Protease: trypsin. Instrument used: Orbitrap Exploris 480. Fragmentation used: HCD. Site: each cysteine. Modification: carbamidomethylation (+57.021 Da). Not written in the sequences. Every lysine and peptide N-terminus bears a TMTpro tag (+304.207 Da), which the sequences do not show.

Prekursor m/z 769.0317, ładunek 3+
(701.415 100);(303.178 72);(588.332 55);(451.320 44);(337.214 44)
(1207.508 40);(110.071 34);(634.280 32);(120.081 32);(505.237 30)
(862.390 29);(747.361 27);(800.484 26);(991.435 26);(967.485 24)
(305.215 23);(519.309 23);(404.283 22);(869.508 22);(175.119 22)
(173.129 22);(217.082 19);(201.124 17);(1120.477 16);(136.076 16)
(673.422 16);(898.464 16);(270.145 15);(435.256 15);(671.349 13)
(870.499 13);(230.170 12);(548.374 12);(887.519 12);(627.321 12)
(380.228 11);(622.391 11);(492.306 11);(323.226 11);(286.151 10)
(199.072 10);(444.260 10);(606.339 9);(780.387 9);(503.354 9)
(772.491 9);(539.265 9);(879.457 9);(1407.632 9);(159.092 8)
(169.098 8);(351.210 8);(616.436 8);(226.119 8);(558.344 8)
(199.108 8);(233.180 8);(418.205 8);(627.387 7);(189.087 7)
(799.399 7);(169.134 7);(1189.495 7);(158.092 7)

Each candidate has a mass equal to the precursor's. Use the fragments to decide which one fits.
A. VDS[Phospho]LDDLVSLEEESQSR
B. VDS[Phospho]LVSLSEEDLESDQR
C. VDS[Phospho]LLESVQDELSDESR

Candidate B, VDS[Phospho]LVSLSEEDLESDQR. The b and y ions that match come to 4 for A, 15 for B and 4 for C.

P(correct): 0.99
Ion assignments: 158.09: y1-NH3, 173.13: SL-CO internal, 175.12: y1, 189.09: SE-CO internal, 199.07: SE-H2O internal, 201.12: SL internal, 217.08: SE internal, 286.15: y2-NH3, 303.18: y2, 305.22: intact tag, 404.28: b1, 418.21: y3, 505.24: y4, 519.31: b2, 588.33: b3-H3PO4, 634.28: y5, 701.42: b4-H3PO4, 747.36: y6, 799.40: b4, 800.48: b5-H3PO4, 862.39: y7, 887.52: b6-H3PO4, 898.46: b5, 967.49: b6-H2O, 991.44: y8, 1120.48: y9, 1189.50: y10-H2O, 1207.51: y10, 1407.63: y12